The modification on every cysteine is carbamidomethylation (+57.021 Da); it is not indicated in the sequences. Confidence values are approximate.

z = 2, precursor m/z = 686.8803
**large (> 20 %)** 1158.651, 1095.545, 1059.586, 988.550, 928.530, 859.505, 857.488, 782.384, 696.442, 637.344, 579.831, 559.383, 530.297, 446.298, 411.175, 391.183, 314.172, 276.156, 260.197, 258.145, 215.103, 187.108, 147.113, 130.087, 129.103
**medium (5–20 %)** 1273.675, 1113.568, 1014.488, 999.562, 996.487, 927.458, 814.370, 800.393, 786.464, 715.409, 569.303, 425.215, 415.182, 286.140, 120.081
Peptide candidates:
- VDVAEYHLSVIK: 0.99
Elemental formula: C63H101N15O19
Calculated mass: 1371.7398 Da
Precursor error: +4.5 ppm
Explained intensity: 79%
Source protein: Synaptotagmin-12 (SYT12, Q8IV01)
Neutral mass: 1371.746 Da
Order not fixed by the main ion series: none
Interpreted peaks: [(147.113, "y1"), (260.197, "y2"), (446.298, "y4"), (559.383, "y5"), (696.442, "y6"), (859.505, "y7"), (988.550, "y8"), (1059.586, "y9"), (530.297, "y9++"), (1158.651, "y10"), (579.831, "y10++"), (1273.675, "y11"), (637.344, "y11++"), (215.103, "b2"), (314.172, "b3"), (814.370, "b7"), (927.458, "b8"), (1014.488, "b9"), (1113.568, "b10"), (129.103, "y1-H2O"), (130.087, "y1-NH3"), (996.487, "b9-H2O"), (1095.545, "b10-H2O"), (187.108, "a2"), (286.140, "internal DVA"), (415.182, "internal DVAE")]

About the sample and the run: Sample species: Homo sapiens. The method of fragmentation was HCD.